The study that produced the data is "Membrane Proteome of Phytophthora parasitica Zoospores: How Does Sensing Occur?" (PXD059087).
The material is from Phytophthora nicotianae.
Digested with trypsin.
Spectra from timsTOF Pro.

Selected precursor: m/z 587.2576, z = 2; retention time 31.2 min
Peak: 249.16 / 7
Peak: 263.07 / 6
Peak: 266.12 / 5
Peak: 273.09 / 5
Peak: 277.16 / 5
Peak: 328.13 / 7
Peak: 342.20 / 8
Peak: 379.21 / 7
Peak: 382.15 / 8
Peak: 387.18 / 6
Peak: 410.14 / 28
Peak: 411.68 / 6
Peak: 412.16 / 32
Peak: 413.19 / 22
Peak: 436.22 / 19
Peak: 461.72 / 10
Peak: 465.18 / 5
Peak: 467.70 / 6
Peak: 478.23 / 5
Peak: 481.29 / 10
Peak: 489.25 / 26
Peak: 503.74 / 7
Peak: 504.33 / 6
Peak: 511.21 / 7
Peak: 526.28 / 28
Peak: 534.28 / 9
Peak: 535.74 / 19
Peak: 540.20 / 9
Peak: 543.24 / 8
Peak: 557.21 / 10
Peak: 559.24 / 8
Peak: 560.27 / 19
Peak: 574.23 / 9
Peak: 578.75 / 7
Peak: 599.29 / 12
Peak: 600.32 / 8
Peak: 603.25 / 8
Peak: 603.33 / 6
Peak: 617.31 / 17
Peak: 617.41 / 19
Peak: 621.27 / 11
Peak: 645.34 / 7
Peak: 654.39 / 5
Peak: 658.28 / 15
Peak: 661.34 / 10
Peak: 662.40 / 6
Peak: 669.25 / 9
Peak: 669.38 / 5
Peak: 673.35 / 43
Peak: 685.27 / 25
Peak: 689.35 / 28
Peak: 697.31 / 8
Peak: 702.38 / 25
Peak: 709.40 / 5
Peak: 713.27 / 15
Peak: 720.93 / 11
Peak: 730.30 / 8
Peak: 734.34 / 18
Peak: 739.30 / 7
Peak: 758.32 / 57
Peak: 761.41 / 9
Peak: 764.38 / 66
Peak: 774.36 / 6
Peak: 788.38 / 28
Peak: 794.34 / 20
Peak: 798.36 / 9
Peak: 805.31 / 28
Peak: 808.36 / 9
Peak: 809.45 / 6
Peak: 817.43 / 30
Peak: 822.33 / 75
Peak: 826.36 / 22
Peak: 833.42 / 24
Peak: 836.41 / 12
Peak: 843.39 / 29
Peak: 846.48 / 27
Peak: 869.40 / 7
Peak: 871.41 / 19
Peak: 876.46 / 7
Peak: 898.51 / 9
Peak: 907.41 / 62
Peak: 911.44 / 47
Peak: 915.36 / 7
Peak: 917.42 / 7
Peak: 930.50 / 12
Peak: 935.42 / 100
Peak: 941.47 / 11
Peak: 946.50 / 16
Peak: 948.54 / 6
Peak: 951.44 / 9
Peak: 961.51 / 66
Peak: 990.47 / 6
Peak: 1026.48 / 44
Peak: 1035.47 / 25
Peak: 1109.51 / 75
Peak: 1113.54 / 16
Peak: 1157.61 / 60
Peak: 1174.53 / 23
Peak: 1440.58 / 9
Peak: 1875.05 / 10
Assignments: 489.25: y4; 617.31: y5 +Q; 764.38: y6 +F; 911.44: y7 +F; 1026.48: y8 +D; 263.07: b2 +M(ox)D; 410.14: b3 +F; 557.21: b4 +F; 685.27: b5 +Q; 822.33: b6 +H; 935.42: b7 +L; 621.27: b5-CH4SO; 805.31: b6-NH3; 871.41: b7-CH4SO; 382.15: a3; 794.34: a6; 907.41: a7; 413.19: int. FQH; 526.28: int. FQHL; 560.27: int. FFQH
Ranking:
1. M(ox)DFFQHLYG (near certain)
Molecular formula: C55H72N12O15S | Mass error: +3.9 ppm | Share of listed intensity explained: 36% | Cleavages seen: 7 of 8 | Cleavage: one end was not made by the enzyme | Stretches of unproven order: Y8-G9